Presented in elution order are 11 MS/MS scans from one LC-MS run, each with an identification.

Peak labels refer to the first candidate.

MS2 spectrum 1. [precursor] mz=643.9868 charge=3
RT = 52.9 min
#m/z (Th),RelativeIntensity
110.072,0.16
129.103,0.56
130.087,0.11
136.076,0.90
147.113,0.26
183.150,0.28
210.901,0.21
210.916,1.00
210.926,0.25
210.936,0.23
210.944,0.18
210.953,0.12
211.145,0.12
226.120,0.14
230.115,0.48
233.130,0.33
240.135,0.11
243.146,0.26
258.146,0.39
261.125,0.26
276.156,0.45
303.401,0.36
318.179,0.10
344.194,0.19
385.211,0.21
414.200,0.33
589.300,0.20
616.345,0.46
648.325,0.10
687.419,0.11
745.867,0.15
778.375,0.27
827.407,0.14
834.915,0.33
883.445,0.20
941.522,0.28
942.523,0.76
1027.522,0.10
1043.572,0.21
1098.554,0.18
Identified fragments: 136.076 (imm Y); 129.103 (y1-H2O); 276.156 (y2); 258.146 (y2-H2O); 233.130 (a2); 834.915 (y14^2+); 414.200 (int(ENVA)); 778.375 (y13^2+); 147.113 (y1); 261.125 (b2); 589.300 (y15^3+); 883.445 (y15^2+); 1098.554 (y9); 110.072 (imm H); 827.407 (b14^2+); 130.087 (y1-NH3); 1027.522 (y8); 648.325 (y5)
Best candidate: YPLDENVAHNKKEDEK with an M+1 precursor (confidence 99%)
Monoisotopic mass: 1927.9276 Da
Bonds covered: 8 of 15

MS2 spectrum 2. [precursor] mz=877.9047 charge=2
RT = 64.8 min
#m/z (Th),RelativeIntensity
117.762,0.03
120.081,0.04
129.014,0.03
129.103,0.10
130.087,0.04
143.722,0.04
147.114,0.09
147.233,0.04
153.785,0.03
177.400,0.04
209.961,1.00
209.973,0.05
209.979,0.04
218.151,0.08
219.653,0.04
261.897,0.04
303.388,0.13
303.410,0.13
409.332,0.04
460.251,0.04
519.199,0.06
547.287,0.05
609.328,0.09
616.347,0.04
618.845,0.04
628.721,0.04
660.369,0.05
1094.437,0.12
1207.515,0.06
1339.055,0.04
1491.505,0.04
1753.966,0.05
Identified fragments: 1094.437 (b9); 129.103 (y1-H2O); 147.114 (y1); 218.151 (y2); 1207.515 (b10); 519.199 (b4); 547.287 (y6); 660.369 (y7); 130.087 (y1-NH3); 460.251 (y5); 120.081 (imm F)
Best candidate: SC[Carbamidomethyl]RDFANNELSGNAAK with an M+1 precursor (confidence 90%)
Monoisotopic mass: 1752.7849 Da
Bonds covered: 6 of 15

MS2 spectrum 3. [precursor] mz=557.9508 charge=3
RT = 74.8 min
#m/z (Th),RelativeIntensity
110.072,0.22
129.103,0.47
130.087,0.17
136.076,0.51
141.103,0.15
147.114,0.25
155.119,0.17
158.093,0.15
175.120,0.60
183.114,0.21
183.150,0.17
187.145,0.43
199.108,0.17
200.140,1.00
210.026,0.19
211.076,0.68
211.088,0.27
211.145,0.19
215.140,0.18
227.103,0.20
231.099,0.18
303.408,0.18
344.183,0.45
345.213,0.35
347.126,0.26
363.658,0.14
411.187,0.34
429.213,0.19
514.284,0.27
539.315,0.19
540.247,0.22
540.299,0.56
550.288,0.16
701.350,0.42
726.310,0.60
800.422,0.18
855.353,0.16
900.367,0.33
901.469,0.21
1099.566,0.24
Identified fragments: 200.140 (a2); 175.120 (y1); 344.183 (int(ITE)); 701.350 (y5); 1099.566 (y9); 110.072 (imm H); 901.469 (y7); 800.422 (y6); 550.288 (y9^2+); 158.093 (y1-NH3)
Best candidate: NITENPTTVQFNHR with an M+1 precursor (confidence 90%)
Monoisotopic mass: 1669.8172 Da
Bonds covered: 5 of 13

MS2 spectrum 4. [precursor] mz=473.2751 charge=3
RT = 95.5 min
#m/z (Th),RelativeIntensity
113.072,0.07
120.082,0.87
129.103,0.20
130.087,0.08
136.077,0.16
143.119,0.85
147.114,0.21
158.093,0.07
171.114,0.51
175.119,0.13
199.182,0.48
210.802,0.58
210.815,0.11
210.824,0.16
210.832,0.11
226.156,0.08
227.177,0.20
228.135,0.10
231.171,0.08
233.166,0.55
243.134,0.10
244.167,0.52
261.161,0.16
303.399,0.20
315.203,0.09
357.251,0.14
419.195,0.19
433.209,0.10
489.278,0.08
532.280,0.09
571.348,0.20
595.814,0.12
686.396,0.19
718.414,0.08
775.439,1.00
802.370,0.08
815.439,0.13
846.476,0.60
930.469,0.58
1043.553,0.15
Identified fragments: 120.082 (imm F); 930.469 (y8); 199.182 (a2); 147.114 (y1); 129.103 (y1-H2O); 227.177 (b2); 686.396 (y6); 1043.553 (y9); 815.439 (y7); 595.814 (y10^2+); 315.203 (y3); 130.087 (y1-NH3)
Best candidate: ILFLDENTRPAK with an M+1 precursor (confidence 90%)
Monoisotopic mass: 1415.7773 Da
Bonds covered: 7 of 11

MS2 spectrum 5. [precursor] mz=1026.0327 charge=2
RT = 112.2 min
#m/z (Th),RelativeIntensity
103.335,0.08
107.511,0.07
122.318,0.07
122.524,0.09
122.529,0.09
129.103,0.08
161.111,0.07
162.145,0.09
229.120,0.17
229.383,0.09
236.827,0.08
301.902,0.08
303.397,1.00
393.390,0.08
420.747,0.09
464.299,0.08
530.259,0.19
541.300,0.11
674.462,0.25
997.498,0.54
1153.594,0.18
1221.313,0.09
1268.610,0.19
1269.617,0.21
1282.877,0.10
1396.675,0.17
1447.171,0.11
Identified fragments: 997.498 (y9); 1269.617 (y12 13C); 530.259 (y4); 1268.610 (y12); 1153.594 (y11); 229.120 (b2); 1396.675 (y13); 541.300 (b5)
Best candidate: EVLQALQN[Deamidated]GVPALADEPER with an M+1 precursor (confidence 85%) or anything else (confidence 15%)
Monoisotopic mass: 2049.0378 Da
Bonds covered: 7 of 18

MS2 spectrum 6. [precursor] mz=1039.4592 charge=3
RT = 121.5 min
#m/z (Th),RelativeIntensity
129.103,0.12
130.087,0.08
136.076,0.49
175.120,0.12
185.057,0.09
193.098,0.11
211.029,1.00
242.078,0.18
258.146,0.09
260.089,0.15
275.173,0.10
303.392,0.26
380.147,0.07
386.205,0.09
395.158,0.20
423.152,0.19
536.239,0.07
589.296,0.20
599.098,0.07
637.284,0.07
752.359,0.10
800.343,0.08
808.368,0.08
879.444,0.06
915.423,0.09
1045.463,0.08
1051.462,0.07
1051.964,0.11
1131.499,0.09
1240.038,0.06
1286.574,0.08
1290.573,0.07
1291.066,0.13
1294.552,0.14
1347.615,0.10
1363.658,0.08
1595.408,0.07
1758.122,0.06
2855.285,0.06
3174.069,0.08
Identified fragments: 136.076 (imm Y); 395.158 (a4); 589.296 (y5); 423.152 (b4); 242.078 (b3-H2O); 260.089 (b3); 1294.552 (y10); 1291.066 (y20^2+ 13C); 129.103 (y1-H2O); 1051.964 (y16^2+ 13C); 275.173 (y2); 752.359 (y6); 1131.499 (y9); 185.057 (b2-H2O); 386.205 (y3-H2O); 258.146 (y2-NH3); 915.423 (y7); 808.368 (int(PFREYD)); 130.087 (y1-NH3); 800.343 (b7); 380.147 (int(TYD)); 1290.573 (y20^2+); 637.284 (b6); 1051.462 (y16^2+); 536.239 (b5); 1240.038 (y19^2+)
Best candidate: DSGYLTYDVPFREYDYSEYYGQEQK with an M+1 precursor (confidence 99%)
Monoisotopic mass: 3114.3407 Da
Bonds covered: 12 of 24

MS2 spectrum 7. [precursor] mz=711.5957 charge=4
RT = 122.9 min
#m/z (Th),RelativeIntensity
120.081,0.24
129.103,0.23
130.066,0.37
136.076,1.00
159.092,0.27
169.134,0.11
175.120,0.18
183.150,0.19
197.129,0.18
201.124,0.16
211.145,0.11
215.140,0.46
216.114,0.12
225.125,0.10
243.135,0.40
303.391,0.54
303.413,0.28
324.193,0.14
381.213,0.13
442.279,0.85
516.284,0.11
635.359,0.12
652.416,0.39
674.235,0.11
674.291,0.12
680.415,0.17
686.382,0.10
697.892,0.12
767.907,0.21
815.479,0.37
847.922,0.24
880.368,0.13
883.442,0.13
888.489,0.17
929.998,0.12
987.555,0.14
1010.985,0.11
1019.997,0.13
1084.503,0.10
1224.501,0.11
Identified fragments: 136.076 (imm Y); 442.279 (y4); 215.140 (a2); 243.135 (b2); 652.416 (y6); 815.479 (y7); 159.092 (imm W); 847.922 (y14^2+); 767.907 (y13^2+); 183.150 (int(PL-CO)); 175.120 (y1); 324.193 (b3-H2O); 1019.997 (y18^2+); 381.213 (b4-H2O); 883.442 (y15^2+); 1010.985 (y18-H2O^2+); 211.145 (int(PL)); 225.125 (b2-H2O); 686.382 (y12^2+)
Best candidate: EIVGYGWN[Deamidated]GTAC[Carbamidomethyl]YADRVDYPLPAVR (confidence 90%)
Monoisotopic mass: 2842.3385 Da
Bonds covered: 10 of 24

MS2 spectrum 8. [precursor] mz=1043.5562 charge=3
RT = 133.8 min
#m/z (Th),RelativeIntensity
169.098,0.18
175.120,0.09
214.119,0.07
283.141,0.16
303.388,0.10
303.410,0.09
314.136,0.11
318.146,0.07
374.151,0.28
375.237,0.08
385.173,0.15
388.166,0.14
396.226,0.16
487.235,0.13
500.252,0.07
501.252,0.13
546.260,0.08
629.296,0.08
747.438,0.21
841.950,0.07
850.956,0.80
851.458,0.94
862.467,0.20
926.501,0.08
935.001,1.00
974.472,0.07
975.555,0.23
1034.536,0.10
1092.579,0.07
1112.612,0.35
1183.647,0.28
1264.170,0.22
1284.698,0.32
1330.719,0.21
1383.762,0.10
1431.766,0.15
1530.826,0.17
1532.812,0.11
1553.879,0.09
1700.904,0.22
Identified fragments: 1284.698 (y11); 374.151 (b3); 1264.170 (y23^2+); 487.235 (b4); 1383.762 (y12); 175.120 (y1); 1553.879 (y14); 214.119 (b2)
Best candidate: VNC[Carbamidomethyl]ILPGYIDTPMVAVVPDSVKQEVVQR with an M+2 precursor (confidence 90%)
Monoisotopic mass: 3125.6253 Da
Bonds covered: 8 of 27

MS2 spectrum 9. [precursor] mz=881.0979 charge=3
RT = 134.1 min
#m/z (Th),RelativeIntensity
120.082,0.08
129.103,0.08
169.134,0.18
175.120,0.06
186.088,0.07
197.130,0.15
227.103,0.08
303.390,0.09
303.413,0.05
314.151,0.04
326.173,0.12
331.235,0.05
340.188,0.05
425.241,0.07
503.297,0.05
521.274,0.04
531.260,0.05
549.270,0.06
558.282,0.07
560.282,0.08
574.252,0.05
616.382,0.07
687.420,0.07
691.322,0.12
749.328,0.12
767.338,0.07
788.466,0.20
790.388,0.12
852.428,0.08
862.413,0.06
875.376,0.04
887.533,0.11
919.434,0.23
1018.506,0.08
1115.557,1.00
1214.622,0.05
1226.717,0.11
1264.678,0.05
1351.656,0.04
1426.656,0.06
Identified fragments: 1115.557 (y10); 919.434 (y8); 169.134 (int(VP-CO)); 197.130 (int(VP)); 790.388 (y7); 326.173 (int(PVE)); 691.322 (y6); 129.103 (a2); 120.082 (imm F); 560.282 (y5); 1018.506 (y9); 558.282 (y10^2+); 186.088 (int(AN)); 425.241 (int(VPVE)); 175.120 (y1); 1426.656 (b14); 1214.622 (y11)
Best candidate: VGTFFTEATESANAVPVEVMAENAR with an M+1 precursor (confidence 90%)
Monoisotopic mass: 2639.2537 Da
Bonds covered: 8 of 24

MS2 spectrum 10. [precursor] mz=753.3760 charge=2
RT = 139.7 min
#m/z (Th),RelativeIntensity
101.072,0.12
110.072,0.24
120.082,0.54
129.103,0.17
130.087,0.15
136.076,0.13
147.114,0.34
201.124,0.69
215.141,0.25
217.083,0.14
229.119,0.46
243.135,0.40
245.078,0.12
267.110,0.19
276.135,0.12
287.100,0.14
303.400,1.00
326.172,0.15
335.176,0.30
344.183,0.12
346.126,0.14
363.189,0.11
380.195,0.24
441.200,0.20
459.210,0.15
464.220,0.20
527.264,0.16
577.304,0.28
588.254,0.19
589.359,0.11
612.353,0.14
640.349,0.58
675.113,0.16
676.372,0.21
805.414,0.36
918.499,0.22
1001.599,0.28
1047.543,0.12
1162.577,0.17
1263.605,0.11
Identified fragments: 243.135 (b2); 805.414 (y7); 147.114 (y1); 335.176 (y3); 577.304 (y5); 215.141 (a2); 918.499 (y8); 676.372 (y6); 441.200 (b4-H2O); 464.220 (y4); 588.254 (b5); 129.103 (y1-H2O); 1162.577 (y10); 326.172 (b3-H2O); 130.087 (y1-NH3); 459.210 (b4); 346.126 (int(TDE)); 1047.543 (y9); 344.183 (b3)
Best candidate: [Formyl]-TLTDELEVIEGMK (confidence 90%)
Monoisotopic mass: 1504.7331 Da
Bonds covered: 10 of 12

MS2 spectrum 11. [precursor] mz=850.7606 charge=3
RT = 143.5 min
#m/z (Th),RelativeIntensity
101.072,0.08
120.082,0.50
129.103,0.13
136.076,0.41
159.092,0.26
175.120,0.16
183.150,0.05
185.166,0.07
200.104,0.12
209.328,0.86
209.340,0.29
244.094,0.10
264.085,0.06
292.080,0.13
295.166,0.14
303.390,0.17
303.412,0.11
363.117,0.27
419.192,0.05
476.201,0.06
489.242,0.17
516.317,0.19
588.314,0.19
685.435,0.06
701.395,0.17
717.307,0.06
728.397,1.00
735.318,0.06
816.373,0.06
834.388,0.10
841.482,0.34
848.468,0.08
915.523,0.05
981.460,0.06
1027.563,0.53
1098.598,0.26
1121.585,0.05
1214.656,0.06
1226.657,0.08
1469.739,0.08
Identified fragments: 728.397 (y6); 1027.563 (y8); 120.082 (imm F); 841.482 (y7); 363.117 (b3); 1098.598 (y9); 159.092 (imm W); 516.317 (y4); 175.120 (y1); 292.080 (b2); 200.104 (int(AQ)); 834.388 (b8); 244.094 (int(GDA)); 1226.657 (y10); 101.072 (imm Q); 1469.739 (y13); 476.201 (b4); 264.085 (a2); 981.460 (b9); 816.373 (b8-H2O); 717.307 (b7-H2O); 735.318 (b7); 419.192 (int(FVGD))
Best candidate: C[Carbamidomethyl]MALSTAVFVGDAQAWIPDLVER with an M+1 precursor (confidence 99%)
Monoisotopic mass: 2548.2454 Da
Bonds covered: 14 of 22

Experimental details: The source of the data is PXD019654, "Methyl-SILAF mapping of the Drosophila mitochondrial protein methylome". The biological source of the sample is Drosophila melanogaster. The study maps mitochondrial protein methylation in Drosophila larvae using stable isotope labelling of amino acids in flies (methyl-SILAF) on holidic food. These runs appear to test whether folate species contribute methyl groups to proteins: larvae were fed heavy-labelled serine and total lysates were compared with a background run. Enzyme: trypsin. Dissociation method: HCD.